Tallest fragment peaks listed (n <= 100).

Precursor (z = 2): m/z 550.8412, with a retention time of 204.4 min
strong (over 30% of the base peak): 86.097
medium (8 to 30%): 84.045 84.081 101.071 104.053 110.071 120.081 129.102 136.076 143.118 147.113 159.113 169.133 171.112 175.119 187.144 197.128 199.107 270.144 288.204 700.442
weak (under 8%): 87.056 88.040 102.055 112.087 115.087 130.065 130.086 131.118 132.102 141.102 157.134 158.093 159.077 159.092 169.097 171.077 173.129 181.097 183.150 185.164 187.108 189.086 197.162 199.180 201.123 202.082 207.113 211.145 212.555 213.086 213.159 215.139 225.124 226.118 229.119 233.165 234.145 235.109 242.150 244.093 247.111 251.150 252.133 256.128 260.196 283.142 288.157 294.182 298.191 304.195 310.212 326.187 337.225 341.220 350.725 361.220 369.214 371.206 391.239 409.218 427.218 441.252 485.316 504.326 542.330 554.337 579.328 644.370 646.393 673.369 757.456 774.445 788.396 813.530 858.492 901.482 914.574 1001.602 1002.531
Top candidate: VSTLPVIMLK (99%)
Molecular formula: C51H93N11O13S
Precursor mass error: +0.3 ppm
Bonds covered: 8 of 9
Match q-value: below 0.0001
Precursor neutral mass: 1099.668 Da
Peak identities: K-NH3 immonium at 84.081 | L/I immonium at 86.097 | M immonium at 104.053 | y1-H2O at 129.102 | y1-NH3 at 130.086 | y1 at 147.113 | a2 at 159.113 | b2-H2O at 169.097 | b2 at 187.108 | y2 at 260.196 | b3-H2O at 270.144 | b3 at 288.157 | int LPV at 310.212 | y6^2 at 350.725 | y3 at 391.239 | int PVIM at 441.252 | y4 at 504.326 | precursor-NH3^2 at 542.330 | int PVIML at 554.337 | y6 at 700.442 | y7 at 813.530 | y8 at 914.574 | y9 at 1001.602

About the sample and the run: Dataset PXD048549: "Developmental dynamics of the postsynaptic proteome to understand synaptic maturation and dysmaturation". Species in the dataset: Callithrix jacchus and Mus musculus. The study tracks how the protein composition of the postsynaptic density changes during brain development in mice (2 to 12 weeks) and common marmosets (0 to 24 months) using label-free proteomics of purified postsynaptic density fractions. This dataset holds a single marmoset brain run, so it supports no within-dataset comparison. Postsynaptic density purified by differential and sucrose gradient centrifugation; reduction, carboxymethylation, desalting, trypsin digestion; nano-LC C18 250 min gradient on Q Exactive HF-X, positive mode, top-10 data-dependent acquisition, label-free quantification. The sample: health: normal; time: adult; extract: postsynaptic density fraction. The proteins were cleaved with trypsin. Instrument: Q Exactive HF-X; fragmentation: HCD.